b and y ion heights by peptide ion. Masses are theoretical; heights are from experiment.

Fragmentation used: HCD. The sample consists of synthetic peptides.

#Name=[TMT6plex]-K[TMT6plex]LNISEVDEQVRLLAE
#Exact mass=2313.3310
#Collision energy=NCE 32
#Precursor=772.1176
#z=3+
m/z (Th) | Abundance | label
407.781 | 80.0 | b3^2
464.323 | 60.0 | b4^2
507.839 | 40.0 | b5^2
572.361 | 100.0 | b6^2
621.895 | 40.0 | b7^2
679.408 | 100.0 | b8^2
743.930 | 40.0 | b9^2
807.959 | 40.0 | b10^2
957.536 | 60.0 | y8
1072.563 | 40.0 | y9
1171.632 | 20.0 | y10
1387.706 | 20.0 | y12

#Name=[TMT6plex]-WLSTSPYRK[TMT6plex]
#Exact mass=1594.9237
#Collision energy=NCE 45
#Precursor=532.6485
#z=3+
m/z (Th) | Abundance | label
376.276 | 100.0 | y1
396.750 | 3.0 | y4^2
416.250 | 29.0 | b1
440.266 | 3.0 | y5^2
529.334 | 24.0 | b2
534.306 | 4.0 | y7^2
590.848 | 4.0 | y8^2
616.366 | 19.0 | b3
717.413 | 9.0 | b4
804.445 | 6.0 | b5
1180.689 | 6.0 | y8

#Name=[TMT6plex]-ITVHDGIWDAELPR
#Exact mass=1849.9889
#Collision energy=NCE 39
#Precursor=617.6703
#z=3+
m/z (Th) | Abundance | label
175.119 | 9.0 | y1
272.172 | 15.0 | y2
340.718 | 32.0 | b4^2
343.254 | 11.0 | b1
385.256 | 18.0 | y3
398.232 | 82.0 | b5^2
426.742 | 100.0 | b6^2
444.302 | 41.0 | b2
483.285 | 7.0 | b7^2
514.298 | 7.0 | y4
543.370 | 75.0 | b3
585.336 | 52.0 | y5
633.838 | 10.0 | b9^2
669.356 | 2.0 | b10^2
680.429 | 5.0 | b4
700.362 | 36.0 | y6
795.456 | 5.0 | b5
852.478 | 8.0 | b6
886.442 | 50.0 | y7
965.562 | 3.0 | b7
999.526 | 5.0 | y8
1056.547 | 15.0 | y9
1171.574 | 11.0 | y10

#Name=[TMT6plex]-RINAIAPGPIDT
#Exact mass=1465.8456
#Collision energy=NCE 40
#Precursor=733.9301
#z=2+
m/z (Th) | Abundance | label
120.066 | 6.0 | y1
235.092 | 7.0 | y2
348.177 | 2.0 | y3
434.782 | 70.0 | b6^2
445.229 | 17.0 | y4
483.308 | 30.0 | b7^2
499.355 | 8.0 | b2
502.251 | 5.0 | y5
511.819 | 100.0 | b8^2
560.345 | 27.0 | b9^2
599.304 | 21.0 | y6
613.398 | 9.0 | b3
616.887 | 6.0 | b10^2
670.341 | 3.0 | y7
674.401 | 18.0 | b11^2
684.435 | 24.0 | b4
797.519 | 47.0 | b5
868.557 | 70.0 | b6
965.609 | 3.0 | b7
1022.631 | 60.0 | b8
1119.684 | 1.0 | b9